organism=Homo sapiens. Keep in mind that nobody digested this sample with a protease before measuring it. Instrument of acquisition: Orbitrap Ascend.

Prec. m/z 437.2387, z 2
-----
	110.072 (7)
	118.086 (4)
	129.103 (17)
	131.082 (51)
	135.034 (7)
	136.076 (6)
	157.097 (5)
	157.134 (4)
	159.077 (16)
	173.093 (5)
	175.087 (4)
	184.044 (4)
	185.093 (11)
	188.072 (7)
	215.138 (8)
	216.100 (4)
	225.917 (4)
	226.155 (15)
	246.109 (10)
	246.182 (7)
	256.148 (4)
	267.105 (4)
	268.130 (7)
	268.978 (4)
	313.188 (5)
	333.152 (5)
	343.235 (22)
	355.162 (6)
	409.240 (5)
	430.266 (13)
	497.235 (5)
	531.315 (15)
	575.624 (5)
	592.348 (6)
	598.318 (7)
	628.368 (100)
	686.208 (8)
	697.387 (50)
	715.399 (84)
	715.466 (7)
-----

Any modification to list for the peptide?
No, nothing to report.

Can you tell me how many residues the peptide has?
9 residues long.

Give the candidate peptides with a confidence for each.
SASPTSPKV
Conf.: 99%

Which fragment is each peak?
y1 = 118.086; y2 = 246.182; y3 = 343.235; y4 = 430.266; y5 = 531.315; y6 = 628.368; y7 = 715.399; b2 = 159.077; b3 = 246.109; y7-H2O = 697.387; a2 = 131.082; internal SP-CO = 157.097; internal SP = 185.093; internal PK = 226.155; internal SPK = 313.188

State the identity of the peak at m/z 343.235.
m/z: 343.235 | Ion: y3 | Description: the last 3 residues (PKV), charge 1+